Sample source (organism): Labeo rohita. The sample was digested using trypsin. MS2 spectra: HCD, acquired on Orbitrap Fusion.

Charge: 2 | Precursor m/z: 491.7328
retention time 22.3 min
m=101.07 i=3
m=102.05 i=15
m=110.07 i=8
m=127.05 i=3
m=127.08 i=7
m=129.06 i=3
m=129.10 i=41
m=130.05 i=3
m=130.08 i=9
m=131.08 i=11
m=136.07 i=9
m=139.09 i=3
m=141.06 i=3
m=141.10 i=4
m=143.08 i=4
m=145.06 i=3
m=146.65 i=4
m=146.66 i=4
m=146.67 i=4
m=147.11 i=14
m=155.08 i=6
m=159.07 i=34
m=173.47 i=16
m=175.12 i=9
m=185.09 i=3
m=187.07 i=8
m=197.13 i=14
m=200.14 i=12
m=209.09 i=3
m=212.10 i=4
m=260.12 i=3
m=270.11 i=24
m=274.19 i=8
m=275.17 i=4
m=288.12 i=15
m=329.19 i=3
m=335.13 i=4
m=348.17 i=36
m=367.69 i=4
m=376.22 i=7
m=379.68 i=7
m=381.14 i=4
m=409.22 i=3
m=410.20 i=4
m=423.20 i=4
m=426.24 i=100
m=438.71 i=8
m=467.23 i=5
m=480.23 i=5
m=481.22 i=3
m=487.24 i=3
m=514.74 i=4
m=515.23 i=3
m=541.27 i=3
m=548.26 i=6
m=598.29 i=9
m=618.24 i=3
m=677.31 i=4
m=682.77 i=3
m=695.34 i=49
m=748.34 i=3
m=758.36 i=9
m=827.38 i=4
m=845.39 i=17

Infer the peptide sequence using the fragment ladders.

The precursor ion at m/z 491.7328 carries charge 2+, so its neutral mass is 981.451 Da.

Reading the y ions from the C-terminus, with water plus a proton (19.018) as the start:
y1 175.12: +156.10 = R
y3 329.19: +154.07 = possibly G + P
y4 426.24: +97.05 = P
y5 541.27: +115.03 = D
y6 598.29: +57.02 = G
y7 695.34: +97.05 = P
The gap from the last y ion to the whole peptide (MH+) is 287.12, which corresponds to possibly T + W

b series | from N-terminus | start H+ (1.007):
b2 159.07: +158.06 = possibly A + S, or G + T
b3 288.12: +129.05 = E

So far the sequence reads <gap 158.06>EPGDP<gap 154.07>R, with masses in place of the unread parts.

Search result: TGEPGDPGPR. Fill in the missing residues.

- TG: calculated 158.069, observed 158.06
- GP: calculated 154.074, observed 154.07
The whole peptide comes to 981.452 Da, against 981.451 measured.

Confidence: near certain
Assignments: 426.24 -> y4, 695.34 -> y7, 348.17 -> y7^2, 159.07 -> b2, 270.11 -> b3-H2O, 102.05 -> E immonium, 288.12 -> b3, 131.08 -> a2, 598.29 -> y6, 175.12 -> y1, 187.07 -> internal GE, 127.08 -> internal PG-CO, 155.08 -> internal PG, 260.12 -> a3, 409.22 -> y4-NH3, 141.06 -> b2-H2O, 329.19 -> y3, 541.27 -> y5